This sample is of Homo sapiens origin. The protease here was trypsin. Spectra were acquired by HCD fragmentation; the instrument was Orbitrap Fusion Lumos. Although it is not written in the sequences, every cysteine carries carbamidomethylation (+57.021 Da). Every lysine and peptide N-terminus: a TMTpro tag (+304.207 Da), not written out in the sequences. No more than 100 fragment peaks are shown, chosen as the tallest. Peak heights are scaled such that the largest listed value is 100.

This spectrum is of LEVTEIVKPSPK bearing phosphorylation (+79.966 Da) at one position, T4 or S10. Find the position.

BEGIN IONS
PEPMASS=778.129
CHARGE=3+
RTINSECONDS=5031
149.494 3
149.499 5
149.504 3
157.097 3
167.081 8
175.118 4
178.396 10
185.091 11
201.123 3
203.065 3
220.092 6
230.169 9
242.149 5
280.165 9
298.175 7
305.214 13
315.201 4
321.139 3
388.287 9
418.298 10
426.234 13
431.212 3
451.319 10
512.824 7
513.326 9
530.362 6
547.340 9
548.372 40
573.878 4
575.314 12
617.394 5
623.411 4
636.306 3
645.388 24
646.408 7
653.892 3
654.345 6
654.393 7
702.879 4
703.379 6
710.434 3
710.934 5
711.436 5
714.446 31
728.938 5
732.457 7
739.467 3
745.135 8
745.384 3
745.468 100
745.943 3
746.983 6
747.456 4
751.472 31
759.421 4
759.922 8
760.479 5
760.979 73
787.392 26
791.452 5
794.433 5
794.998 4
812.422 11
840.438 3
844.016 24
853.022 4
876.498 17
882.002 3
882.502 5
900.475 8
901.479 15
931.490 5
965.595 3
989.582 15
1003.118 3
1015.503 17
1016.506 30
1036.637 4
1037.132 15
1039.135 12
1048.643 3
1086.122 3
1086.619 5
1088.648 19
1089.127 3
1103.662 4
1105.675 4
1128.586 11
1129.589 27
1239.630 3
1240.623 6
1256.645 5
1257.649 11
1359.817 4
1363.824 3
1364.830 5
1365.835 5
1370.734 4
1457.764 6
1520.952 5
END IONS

Site = S10; peptide = LEVTEIVKPS[Phospho]PK. The evidence from b8++ at 760.979, b5 at 876.498 and b7 at 1088.648 fits S10 and not T4.

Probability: 0.99
Peaks accounted for: [(201.123, "int(VT)"), (305.214, "intact tag"), (418.298, "b1"), (451.319, "y1"), (530.362, "y2-H2O"), (547.340, "b2"), (548.372, "y2"), (573.878, "y5-H3PO4++"), (617.394, "y3-H3PO4"), (623.411, "y6-H3PO4++"), (646.408, "b3"), (714.446, "y4-H3PO4"), (728.938, "y7++"), (745.468, "parent-H3PO4+++"), (747.456, "b4"), (760.979, "b8++"), (794.998, "y9-H3PO4++"), (812.422, "y4"), (844.016, "b10-H3PO4++"), (876.498, "b5"), (989.582, "b6"), (1088.648, "b7"), (1520.952, "b8")]